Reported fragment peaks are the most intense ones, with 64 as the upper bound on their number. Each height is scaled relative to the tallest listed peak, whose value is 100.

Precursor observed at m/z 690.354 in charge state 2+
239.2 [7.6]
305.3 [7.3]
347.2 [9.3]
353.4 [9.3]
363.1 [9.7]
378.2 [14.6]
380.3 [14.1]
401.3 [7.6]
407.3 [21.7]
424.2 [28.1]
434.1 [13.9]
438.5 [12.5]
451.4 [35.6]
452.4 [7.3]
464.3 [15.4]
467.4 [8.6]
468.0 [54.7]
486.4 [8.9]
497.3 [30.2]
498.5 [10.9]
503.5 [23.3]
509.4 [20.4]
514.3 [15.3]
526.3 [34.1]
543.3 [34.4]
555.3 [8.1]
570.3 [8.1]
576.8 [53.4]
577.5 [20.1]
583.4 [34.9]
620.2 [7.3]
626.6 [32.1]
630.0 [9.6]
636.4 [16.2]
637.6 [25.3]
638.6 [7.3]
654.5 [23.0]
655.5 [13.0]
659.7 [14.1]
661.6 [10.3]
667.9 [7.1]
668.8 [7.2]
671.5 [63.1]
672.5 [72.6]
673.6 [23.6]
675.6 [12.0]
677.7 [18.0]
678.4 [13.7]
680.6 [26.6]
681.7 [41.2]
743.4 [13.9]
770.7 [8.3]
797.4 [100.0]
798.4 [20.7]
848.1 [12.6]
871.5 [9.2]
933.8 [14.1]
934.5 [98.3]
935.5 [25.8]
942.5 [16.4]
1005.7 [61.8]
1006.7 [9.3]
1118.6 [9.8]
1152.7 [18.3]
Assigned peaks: 438.5 is y4, 509.4 is y5, 637.6 is y6, 797.4 is y7, 934.5 is y8, 468.0 is y8^2+, 1005.7 is y9, 503.5 is y9^2+, 1152.7 is y10, 576.8 is y10^2+, 626.6 is y11^2+, 583.4 is b6, 743.4 is b7, 871.5 is b8, 942.5 is b9, 347.2 is a4, 681.7 is prec-18^2+, 638.6 is y6 isotope, 798.4 is y7 isotope, 935.5 is y8 isotope, 1006.7 is y9 isotope
Rank 1: GAVFAHC(cam)QAGLSR(+6), probability 99%
Modified residues: carbamidomethylation on C7 and a heavy SILAC label on R13; Elemental formula: C52[13C]6H92N20O17S; Monoisotopic mass: 1378.6871 Da; Intensity explained: 48%; Backbone bonds with an ion: 8 of 12

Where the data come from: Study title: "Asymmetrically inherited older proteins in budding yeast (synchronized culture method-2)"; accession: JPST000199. Sample source (organism): Saccharomyces cerevisiae. Conditions of this sample: run type: fraction series; material: daughter cells; time: one synchronized cell cycle from virgin G1 cells; fraction: 23. Protease for the digest: trypsin. The experiment used LTQ Orbitrap as its mass spectrometer. Expect fragment mass errors of up to 0.5 m/z.